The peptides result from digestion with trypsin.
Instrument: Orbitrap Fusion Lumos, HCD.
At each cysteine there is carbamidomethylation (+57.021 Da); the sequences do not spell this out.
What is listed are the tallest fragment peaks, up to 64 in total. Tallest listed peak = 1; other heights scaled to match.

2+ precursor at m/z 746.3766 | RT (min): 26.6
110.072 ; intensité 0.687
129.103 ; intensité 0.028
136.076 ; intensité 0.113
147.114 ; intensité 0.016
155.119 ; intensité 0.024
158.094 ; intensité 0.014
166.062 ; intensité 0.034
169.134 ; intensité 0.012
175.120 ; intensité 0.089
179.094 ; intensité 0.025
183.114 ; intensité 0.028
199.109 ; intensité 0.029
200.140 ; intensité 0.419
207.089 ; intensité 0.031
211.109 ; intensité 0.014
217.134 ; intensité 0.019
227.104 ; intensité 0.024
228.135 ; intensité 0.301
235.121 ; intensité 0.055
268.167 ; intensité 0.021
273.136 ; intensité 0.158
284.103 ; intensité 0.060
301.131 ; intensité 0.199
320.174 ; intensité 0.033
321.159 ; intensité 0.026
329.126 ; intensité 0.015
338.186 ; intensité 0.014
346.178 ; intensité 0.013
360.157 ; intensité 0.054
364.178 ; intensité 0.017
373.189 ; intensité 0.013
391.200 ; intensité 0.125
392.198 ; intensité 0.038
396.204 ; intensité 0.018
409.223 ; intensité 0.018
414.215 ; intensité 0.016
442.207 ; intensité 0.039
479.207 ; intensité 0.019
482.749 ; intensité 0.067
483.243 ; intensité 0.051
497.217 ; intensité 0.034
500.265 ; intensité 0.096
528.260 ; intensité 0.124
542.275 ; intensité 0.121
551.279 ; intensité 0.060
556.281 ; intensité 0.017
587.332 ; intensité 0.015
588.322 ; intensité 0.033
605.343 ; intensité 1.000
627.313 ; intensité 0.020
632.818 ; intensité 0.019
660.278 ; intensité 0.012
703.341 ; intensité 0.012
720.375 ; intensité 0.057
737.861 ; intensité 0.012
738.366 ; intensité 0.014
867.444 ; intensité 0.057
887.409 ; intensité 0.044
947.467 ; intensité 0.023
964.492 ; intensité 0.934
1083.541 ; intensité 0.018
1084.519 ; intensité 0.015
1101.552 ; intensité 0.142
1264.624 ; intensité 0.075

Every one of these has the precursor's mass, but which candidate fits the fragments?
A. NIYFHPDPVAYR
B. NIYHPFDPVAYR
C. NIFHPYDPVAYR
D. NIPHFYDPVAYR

Candidate B. Matched b and y ions by option: 14 for A, 18 for B, 11 for C and 11 for D.

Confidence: near certain
Annotation: 110.072 (immonium H) | 136.076 (immonium Y) | 158.094 (y1-NH3) | 175.120 (y1) | 200.140 (a2) | 211.109 (b2-NH3) | 228.135 (b2) | 235.121 (int HP) | 268.167 (int PVA) | 273.136 (int YH-CO) | 301.131 (int YH) | 320.174 (y2-H2O) | 321.159 (y2-NH3) | 338.186 (y2) | 360.157 (int PFD) | 373.189 (b3-H2O) | 391.200 (b3) | 392.198 (y3-NH3) | 409.223 (y3) | 414.215 (int IYH) | 482.749 (y8++) | 497.217 (int HPFD) | 500.265 (a4) | 528.260 (b4) | 542.275 (b9++) | 551.279 (y9++) | 556.281 (int PFDPV) | 588.322 (y5-NH3) | 605.343 (y5) | 627.313 (int PFDPVA) | 632.818 (y10++) | 703.341 (y6-NH3) | 720.375 (y6) | 737.861 (precursor-NH3++) | 738.366 (precursor-NH3++ M+1) | 867.444 (y7) | 887.409 (b7) | 947.467 (y8-NH3) | 964.492 (y8) | 1083.541 (b9) | 1084.519 (y9-NH3) | 1101.552 (y9) | 1264.624 (y10)